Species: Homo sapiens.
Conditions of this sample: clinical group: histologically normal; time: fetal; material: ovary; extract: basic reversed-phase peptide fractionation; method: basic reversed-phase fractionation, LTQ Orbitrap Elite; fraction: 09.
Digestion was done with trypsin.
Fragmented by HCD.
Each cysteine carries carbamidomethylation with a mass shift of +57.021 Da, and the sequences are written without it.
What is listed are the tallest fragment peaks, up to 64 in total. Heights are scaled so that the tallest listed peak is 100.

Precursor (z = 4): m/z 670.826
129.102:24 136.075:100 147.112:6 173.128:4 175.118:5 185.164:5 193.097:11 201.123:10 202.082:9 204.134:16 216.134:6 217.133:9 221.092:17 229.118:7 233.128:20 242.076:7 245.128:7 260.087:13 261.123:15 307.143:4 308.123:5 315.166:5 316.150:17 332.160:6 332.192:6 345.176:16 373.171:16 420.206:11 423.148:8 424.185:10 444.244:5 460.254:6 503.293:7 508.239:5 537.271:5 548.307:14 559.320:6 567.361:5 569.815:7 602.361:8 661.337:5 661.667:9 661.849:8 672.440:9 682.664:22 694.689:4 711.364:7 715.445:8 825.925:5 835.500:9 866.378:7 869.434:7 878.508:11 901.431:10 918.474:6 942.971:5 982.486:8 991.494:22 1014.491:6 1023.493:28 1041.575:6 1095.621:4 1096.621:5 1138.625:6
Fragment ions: 136.075 -> imm Y | 1023.493 -> y17^2 | 129.102 -> y1-H2O | 991.494 -> y17-CH4SO^2 | 682.664 -> y17^3 | 221.092 -> b2 | 316.150 -> y3-NH3 | 345.176 -> internal-KSE | 373.171 -> internal-GSDI | 204.134 -> y2 | 548.307 -> y5 | 260.087 -> internal-GSD | 420.206 -> y4 | 193.097 -> a2 | 201.123 -> internal-DI-CO | 901.431 -> y15^2 | 217.133 -> internal-PF-CO | 423.148 -> b4 | 869.434 -> y15-CH4SO^2 | 245.128 -> internal-PF | 242.076 -> internal-GSD-H2O | 711.364 -> y6 | 229.118 -> internal-DI | 559.320 -> internal-PFSKV | 332.160 -> internal-PFS | 147.112 -> y1 | 216.134 -> internal-SK | 460.254 -> internal-PFSK | 1014.491 -> y17-H2O^2 | 508.239 -> internal-YKSE | 315.166 -> y3-H2O | 308.123 -> b3
Match: YGSDIVPFSKVDEEQM(+15.99)KYKSEGK
Probability: 0.90
Competing matches: none
Modifications: oxidation on M16; Elemental formula: C118H182N28O41S; Bond coverage: 10 of 22; Neutral mass: 2679.275 Da